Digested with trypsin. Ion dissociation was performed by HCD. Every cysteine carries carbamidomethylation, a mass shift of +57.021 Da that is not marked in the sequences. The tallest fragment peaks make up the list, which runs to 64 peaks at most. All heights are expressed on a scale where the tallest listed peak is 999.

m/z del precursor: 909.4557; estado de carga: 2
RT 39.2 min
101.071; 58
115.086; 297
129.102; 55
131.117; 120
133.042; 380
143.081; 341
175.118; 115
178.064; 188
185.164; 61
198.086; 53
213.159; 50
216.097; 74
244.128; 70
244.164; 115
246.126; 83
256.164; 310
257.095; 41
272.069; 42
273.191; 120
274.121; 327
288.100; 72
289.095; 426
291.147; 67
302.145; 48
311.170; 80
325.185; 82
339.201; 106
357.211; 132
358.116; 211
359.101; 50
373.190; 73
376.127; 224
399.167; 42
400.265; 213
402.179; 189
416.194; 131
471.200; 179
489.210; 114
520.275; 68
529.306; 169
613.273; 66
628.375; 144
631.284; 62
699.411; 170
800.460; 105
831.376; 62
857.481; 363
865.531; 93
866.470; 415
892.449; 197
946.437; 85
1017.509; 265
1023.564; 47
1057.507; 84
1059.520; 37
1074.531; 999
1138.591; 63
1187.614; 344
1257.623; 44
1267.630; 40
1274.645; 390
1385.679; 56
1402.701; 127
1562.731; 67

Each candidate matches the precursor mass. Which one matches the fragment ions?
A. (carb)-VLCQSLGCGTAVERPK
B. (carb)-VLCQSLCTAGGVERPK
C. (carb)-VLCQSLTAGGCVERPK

A - (carb)-VLCQSLGCGTAVERPK.

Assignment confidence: 99%
Fragment ions: 101.071 [imm. Q], 115.086 [a1], 129.102 [y1-H2O], 133.042 [imm. C(cam)], 143.081 [b1], 198.086 [int. QS-H2O], 216.097 [int. QS], 244.164 [y2], 246.126 [int. LC-CO], 256.164 [b2], 274.121 [int. LC], 289.095 [int. CQ], 358.116 [int. CQS-H2O], 376.127 [int. CQS], 400.265 [y3], 402.179 [int. LCQ], 416.194 [b3], 489.210 [int. LCQS], 529.306 [y4], 613.273 [b5-H2O], 628.375 [y5], 631.284 [b5], 699.411 [y6], 800.460 [y7], 857.481 [y8], 1017.509 [y9], 1057.507 [y10-NH3], 1074.531 [y10], 1187.614 [y11], 1257.623 [y12-NH3], 1274.645 [y12], 1385.679 [y13-NH3], 1402.701 [y13], 1562.731 [y14]